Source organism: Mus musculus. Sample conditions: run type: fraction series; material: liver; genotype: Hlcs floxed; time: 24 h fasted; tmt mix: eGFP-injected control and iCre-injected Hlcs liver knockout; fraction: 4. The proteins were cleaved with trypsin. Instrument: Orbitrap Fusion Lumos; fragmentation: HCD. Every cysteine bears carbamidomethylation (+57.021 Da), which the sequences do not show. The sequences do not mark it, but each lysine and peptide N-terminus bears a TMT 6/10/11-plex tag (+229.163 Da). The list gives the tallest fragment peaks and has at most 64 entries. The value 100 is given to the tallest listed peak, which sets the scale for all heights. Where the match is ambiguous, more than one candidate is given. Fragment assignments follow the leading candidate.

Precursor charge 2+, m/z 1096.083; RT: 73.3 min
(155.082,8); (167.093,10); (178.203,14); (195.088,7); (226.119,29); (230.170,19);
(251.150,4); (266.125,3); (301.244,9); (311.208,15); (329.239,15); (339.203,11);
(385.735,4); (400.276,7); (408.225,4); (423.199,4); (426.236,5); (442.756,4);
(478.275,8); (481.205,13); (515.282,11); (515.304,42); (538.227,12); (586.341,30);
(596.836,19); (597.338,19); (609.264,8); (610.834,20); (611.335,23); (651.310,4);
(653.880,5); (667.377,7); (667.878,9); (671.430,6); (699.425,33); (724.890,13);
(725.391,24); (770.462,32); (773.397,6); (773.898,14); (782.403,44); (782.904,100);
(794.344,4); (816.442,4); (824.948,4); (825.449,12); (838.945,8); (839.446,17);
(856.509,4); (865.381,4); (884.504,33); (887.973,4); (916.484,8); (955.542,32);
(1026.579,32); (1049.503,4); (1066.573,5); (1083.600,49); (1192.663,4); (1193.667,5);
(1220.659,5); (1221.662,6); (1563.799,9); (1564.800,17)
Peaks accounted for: y6 at 515.282 | b1 +V at 329.239 | b2 +A at 400.276 | b3 +D at 515.304 | b4 +A at 586.341 | b5 +L at 699.425 | b6 +A at 770.462 | b7 +N at 884.504 | b8 +A at 955.542 | b9 +A at 1026.579 | b10 +G at 1083.600 | b11 +H at 1220.659 | b11^2 at 610.834 | b12^2 +L at 667.377 | b13^2 +D at 724.890 | b14 +D at 1563.799 | b14^2 at 782.403 | b15^2 +L at 838.945 | y8-H2O at 725.391 | b10-NH3 at 1066.573 | b14-H2O^2 at 773.397 | a1 at 301.244 | a5 at 671.430 | a7 at 856.509 | a11 at 1192.663 | internal PG at 155.082 | internal GH-CO at 167.093 | internal GH at 195.088 | internal PGA at 226.119 | internal HL at 251.150 | internal AGH at 266.125 | internal LPGA at 339.203 | internal GHLD at 423.199 | internal PGALS at 426.236 | internal HLDD at 481.205 | whole tag at 230.170 | b11^2+i at 611.335 | b12^2+i at 667.878 | a11+i at 1193.667 | b11+i at 1221.662
Rank 1: VADALANAAGHLDDLPGALSA (confidence 0.99)
Modified residues: only the fixed ones
Explained intensity: 67%
Bonds covered: 15 of 20
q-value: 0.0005